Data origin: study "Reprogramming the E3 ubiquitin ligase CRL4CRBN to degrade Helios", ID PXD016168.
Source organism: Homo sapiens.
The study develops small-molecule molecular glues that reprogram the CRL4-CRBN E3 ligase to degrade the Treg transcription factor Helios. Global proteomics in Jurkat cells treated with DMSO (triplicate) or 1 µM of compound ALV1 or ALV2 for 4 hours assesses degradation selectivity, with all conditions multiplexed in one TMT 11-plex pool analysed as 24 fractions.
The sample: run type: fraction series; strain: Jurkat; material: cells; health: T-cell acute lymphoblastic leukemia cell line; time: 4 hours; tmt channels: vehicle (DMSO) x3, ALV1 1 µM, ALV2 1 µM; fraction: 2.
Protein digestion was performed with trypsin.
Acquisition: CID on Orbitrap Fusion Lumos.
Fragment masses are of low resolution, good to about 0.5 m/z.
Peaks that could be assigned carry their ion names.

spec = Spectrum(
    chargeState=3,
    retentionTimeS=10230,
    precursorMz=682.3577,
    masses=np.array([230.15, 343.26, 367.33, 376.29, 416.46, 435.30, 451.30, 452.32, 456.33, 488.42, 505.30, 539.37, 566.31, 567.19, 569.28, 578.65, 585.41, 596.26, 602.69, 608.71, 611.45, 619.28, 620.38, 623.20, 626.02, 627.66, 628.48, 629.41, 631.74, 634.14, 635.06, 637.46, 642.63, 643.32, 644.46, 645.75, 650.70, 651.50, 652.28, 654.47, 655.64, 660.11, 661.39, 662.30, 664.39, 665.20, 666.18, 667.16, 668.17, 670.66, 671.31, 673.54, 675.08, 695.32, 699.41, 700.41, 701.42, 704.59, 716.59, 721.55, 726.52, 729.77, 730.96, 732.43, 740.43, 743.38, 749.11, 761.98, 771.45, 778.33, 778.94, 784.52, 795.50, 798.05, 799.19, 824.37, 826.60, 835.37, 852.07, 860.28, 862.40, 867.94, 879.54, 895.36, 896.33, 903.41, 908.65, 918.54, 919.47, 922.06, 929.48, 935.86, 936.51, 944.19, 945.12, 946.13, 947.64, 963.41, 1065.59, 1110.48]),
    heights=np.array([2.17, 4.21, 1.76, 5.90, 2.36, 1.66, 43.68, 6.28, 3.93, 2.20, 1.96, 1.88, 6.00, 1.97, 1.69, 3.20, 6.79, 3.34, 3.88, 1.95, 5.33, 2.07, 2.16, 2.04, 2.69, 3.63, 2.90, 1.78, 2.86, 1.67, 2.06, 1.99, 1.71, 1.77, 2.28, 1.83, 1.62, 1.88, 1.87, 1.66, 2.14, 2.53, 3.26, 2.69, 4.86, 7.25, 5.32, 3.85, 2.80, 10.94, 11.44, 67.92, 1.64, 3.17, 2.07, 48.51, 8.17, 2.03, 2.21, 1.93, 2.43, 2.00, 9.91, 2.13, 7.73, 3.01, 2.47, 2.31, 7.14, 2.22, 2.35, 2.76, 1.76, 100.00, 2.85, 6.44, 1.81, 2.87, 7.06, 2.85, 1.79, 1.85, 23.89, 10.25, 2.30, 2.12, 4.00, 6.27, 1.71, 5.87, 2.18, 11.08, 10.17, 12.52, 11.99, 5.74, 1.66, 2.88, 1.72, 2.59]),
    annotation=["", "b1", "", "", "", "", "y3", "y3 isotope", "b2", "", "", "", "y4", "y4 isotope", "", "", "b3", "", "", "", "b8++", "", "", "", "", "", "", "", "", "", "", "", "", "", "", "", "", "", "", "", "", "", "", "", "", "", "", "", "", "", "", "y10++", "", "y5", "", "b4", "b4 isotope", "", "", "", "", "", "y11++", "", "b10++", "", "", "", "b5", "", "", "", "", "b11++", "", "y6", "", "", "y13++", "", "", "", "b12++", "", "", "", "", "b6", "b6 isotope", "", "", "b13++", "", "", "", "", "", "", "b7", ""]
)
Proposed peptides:
1. (+229.16)-LLEDAFFREEDYIR (99%)
Elemental formula: C91[13C]4H142N21[15N]O28; Monoisotopic mass: 2044.0468 Da; Mass error: +2.2 ppm; Matched intensity: 61%; From protein: Probable ATP-dependent RNA helicase DHX34 (DHX34, Q14147); Location: 38-51; Protein's organism: Homo sapiens; Precursor neutral mass: 2044.051 Da; Residues whose order the peaks leave open: none